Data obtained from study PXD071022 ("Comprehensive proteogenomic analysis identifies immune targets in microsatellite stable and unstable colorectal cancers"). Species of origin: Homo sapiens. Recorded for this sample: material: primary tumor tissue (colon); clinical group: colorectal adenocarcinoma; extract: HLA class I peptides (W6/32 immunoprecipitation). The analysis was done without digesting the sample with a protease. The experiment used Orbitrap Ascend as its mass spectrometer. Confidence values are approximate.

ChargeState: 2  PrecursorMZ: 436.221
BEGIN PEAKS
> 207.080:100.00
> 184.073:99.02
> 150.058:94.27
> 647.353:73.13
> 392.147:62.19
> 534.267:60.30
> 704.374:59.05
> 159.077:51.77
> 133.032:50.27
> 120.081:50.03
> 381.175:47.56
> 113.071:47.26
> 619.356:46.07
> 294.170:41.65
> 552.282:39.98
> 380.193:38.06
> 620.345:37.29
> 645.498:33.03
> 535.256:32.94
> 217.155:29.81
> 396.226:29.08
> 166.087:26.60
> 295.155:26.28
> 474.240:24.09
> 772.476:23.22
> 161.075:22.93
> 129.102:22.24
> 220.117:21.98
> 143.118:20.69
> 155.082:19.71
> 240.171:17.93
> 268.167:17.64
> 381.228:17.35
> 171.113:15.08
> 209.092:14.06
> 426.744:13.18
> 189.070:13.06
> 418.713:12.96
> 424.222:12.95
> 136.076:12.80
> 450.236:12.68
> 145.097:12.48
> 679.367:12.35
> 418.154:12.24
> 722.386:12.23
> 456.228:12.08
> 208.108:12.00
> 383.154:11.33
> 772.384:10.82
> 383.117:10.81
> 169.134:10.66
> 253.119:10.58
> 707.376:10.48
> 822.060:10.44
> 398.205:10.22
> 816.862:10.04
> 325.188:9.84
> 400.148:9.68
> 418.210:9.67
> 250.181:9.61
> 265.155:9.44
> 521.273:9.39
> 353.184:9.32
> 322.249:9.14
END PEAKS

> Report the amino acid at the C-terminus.
Methionine, i.e. M.

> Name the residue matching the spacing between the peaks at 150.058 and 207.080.
It works out to 57.022, which fits glycine (G) (residue mass 57.021).

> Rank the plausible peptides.
- QPATPGLGM	0.98

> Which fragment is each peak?
y1 = 150.058 | y2 = 207.080 | y5 = 474.240 | b4 = 398.205 | b6 = 552.282 | b8 = 722.386 | y2-H2O = 189.070 | b2-H2O = 208.108 | b2-NH3 = 209.092 | b4-H2O = 380.193 | b4-NH3 = 381.175 | b6-H2O = 534.267 | b6-NH3 = 535.256 | b7-H2O = 647.353 | b8-H2O = 704.374 | int(PGL) = 268.167 | int(PGLG) = 325.188 | int(PATPG) = 424.222

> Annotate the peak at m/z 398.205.
The peak at m/z 398.205 comes from b4, that is, the first 4 residues (QPAT), charge 1+.